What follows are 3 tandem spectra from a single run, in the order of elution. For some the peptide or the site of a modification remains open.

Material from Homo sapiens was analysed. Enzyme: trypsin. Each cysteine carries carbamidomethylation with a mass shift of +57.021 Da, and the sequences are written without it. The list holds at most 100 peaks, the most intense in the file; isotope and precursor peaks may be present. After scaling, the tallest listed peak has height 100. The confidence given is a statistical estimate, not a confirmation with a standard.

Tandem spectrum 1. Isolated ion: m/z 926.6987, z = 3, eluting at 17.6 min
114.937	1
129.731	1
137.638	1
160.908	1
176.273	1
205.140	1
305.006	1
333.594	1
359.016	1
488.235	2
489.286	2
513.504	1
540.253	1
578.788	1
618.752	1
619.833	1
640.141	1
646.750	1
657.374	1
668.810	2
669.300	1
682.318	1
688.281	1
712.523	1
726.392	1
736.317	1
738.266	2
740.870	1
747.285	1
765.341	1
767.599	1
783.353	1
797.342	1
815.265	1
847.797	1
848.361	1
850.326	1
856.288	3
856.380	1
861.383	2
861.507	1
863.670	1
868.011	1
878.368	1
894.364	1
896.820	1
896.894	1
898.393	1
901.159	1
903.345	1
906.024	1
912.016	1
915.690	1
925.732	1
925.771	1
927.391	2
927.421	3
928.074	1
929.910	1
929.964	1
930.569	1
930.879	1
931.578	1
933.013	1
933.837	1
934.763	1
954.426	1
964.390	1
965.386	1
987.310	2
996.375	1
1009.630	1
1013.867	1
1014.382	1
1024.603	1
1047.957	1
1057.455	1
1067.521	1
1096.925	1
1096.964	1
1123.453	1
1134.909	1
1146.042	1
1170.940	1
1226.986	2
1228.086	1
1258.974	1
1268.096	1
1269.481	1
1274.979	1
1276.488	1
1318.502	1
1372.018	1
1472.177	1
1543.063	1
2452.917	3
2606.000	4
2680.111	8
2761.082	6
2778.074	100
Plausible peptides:
* ATGPPSQNSNIGTGRGS[Phospho]EGDCS[Phospho]PEDK (55%)
* ATGPPSQNSNIGT[Phospho]GRGSEGDCS[Phospho]PEDK (25%)
Protein: G patch domain-containing protein 8 (GPATCH8, Q9UKJ3) | Taxon: Homo sapiens
Peak identities under the best match: 488.24 -> y(4), 815.27 -> y(6), 850.33 -> y(23)³⁺, 856.29 -> y(15)²⁺, 954.43 -> b(10), 987.31 -> y(8), 1067.52 -> b(11), 1258.97 -> b(24)²⁺, 1274.98 -> y(23)²⁺, 2606.00 -> y(24), 2778.07 -> precursor

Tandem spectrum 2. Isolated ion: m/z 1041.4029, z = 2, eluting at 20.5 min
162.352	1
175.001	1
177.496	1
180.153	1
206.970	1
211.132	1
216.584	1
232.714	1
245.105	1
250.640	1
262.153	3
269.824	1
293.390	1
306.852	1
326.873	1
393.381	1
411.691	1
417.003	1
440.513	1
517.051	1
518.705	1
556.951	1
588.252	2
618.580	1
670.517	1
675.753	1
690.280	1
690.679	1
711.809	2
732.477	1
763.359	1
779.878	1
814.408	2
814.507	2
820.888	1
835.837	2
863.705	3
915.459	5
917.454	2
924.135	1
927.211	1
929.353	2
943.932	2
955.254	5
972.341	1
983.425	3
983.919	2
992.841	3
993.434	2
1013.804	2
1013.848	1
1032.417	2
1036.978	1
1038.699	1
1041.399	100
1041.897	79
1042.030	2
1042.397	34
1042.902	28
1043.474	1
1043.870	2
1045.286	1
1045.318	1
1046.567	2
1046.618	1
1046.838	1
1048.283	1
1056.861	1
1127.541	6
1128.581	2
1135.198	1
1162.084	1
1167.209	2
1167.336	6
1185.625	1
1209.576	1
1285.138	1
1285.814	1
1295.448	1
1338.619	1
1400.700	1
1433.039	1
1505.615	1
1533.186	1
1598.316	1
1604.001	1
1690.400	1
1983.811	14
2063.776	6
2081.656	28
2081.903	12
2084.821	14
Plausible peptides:
* S[Phospho]HSPSS[Phospho]PDPDTPSPVGDSR (25%)
* S[Phospho]HS[Phospho]PSSPDPDTPSPVGDSR (15%)
* S[Phospho]HSPS[Phospho]SPDPDTPSPVGDSR (10%)
* SHS[Phospho]PSS[Phospho]PDPDTPSPVGDSR (5%)
Peak identities under the best match: 262.15 -> y(2), 814.41 -> y(8), 915.46 -> y(9), 955.25 -> b(8), 1041.40 -> precursor²⁺, 1041.90 -> precursor²⁺ isotope, 1042.40 -> precursor²⁺ 2nd isotope, 1042.90 -> precursor²⁺ 3rd isotope, 1127.54 -> y(11), 1167.34 -> b(10)

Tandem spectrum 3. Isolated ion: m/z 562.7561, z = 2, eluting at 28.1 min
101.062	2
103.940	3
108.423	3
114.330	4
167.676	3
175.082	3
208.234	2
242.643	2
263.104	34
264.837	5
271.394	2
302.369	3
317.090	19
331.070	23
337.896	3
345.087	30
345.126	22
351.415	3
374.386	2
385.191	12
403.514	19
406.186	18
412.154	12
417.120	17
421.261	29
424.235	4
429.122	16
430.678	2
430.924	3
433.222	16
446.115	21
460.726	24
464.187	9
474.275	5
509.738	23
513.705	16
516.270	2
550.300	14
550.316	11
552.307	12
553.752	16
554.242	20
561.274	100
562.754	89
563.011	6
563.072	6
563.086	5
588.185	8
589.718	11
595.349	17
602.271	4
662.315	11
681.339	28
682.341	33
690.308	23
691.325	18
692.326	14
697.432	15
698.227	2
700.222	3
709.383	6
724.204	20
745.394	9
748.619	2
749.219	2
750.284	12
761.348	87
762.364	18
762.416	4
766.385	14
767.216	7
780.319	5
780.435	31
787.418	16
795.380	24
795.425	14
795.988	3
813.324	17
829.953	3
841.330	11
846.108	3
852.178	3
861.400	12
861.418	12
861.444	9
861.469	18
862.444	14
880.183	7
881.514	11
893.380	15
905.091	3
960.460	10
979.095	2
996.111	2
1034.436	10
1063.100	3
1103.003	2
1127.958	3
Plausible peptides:
* TY[Phospho]ANFSITK (85%)
* T[Phospho]YANFSITK (5%)
Calculated mass: 1123.4951 Da | Mass error: +2.3 ppm | Protein: Protein TASOR 2 (TASOR2, Q5VWN6) | Taxon: Homo sapiens
Peak identities under the best match: 317.09 -> a(2), 345.09 -> b(2), 553.75 -> precursor-H2O²⁺, 554.24 -> precursor-NH3²⁺, 562.75 -> precursor²⁺, 595.35 -> y(5), 709.38 -> y(6), 762.42 -> y(7)-H2O, 780.44 -> y(7)